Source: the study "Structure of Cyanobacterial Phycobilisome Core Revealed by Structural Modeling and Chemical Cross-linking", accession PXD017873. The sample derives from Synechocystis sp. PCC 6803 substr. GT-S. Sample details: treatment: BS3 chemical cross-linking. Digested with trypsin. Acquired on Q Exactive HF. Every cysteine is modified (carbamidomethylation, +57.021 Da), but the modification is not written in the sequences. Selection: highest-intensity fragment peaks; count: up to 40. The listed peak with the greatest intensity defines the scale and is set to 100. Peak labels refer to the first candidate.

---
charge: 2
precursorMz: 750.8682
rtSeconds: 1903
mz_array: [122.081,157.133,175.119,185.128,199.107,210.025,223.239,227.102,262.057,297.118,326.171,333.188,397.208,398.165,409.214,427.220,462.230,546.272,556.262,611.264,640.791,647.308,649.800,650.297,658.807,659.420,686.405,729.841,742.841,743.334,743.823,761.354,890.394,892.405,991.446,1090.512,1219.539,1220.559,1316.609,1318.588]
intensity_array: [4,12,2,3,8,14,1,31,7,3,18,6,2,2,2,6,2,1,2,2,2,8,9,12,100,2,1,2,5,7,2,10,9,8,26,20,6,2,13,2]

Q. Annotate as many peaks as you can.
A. 175.119 -> y1 | 333.188 -> y3 | 462.230 -> y4 | 647.308 -> y6 | 761.354 -> y7 | 890.394 -> y8 | 991.446 -> y9 | 1090.512 -> y10 | 1316.609 -> y12 | 658.807 -> y12 2+ | 185.128 -> b2 | 649.800 -> y12-H2O 2+ | 650.297 -> y12-NH3 2+ | 157.133 -> a2 | 199.107 -> int PE-CO | 227.102 -> int PE | 326.171 -> int PEV | 427.220 -> int PEVT | 556.262 -> int PEVTE

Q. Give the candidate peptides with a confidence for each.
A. AIPEVTENGQETGR
Estimated probability: 99%
Other candidates: -